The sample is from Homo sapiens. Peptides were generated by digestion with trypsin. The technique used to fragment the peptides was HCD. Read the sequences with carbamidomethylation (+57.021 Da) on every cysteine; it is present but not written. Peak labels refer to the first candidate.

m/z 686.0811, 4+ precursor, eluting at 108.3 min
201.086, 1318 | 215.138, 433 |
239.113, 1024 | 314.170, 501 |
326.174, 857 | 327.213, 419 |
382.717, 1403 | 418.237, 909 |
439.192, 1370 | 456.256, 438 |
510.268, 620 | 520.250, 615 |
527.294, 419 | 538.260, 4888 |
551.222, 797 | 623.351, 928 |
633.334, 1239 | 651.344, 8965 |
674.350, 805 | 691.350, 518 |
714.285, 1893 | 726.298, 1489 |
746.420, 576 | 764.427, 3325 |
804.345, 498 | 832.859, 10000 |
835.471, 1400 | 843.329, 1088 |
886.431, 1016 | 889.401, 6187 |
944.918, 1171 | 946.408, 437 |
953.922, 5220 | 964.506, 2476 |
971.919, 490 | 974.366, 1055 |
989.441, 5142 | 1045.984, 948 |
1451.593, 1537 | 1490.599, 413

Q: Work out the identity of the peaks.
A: 551.222 [y4] | 714.285 [y5] | 843.329 [y6] | 974.366 [y7] | 1451.593 [y12] | 726.298 [y12++] | 804.345 [y13++] | 832.859 [y14++] | 889.401 [y15++] | 953.922 [y16++] | 989.441 [y17++] | 1045.984 [y18++] | 239.113 [b2] | 439.192 [b4] | 538.260 [b5] | 651.344 [b6] | 326.174 [b6++] | 764.427 [b7] | 382.717 [b7++] | 835.471 [b8] | 418.237 [b8++] | 964.506 [b9] | 944.918 [y16-H2O++] | 520.250 [b5-H2O] | 633.334 [b6-H2O] | 746.420 [b7-H2O] | 510.268 [a5] | 623.351 [a6] | 201.086 [int. AE] | 314.170 [int. LAE] | 327.213 [int. IGR] | 456.256 [int. EIGR]

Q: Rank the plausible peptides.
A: HTAEVLLAEIGRPPGPEMEYCTDR - 99%

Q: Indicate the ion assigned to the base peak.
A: The peak at m/z 832.859 comes from y14++, that is, the last 14 residues (GRPPGPEMEYCTDR), charge 2+.

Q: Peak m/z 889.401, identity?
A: The peak at m/z 889.401 is assigned to y15++, which represents the last 15 residues (IGRPPGPEMEYCTDR), charge 2+.

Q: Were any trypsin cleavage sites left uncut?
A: It has none.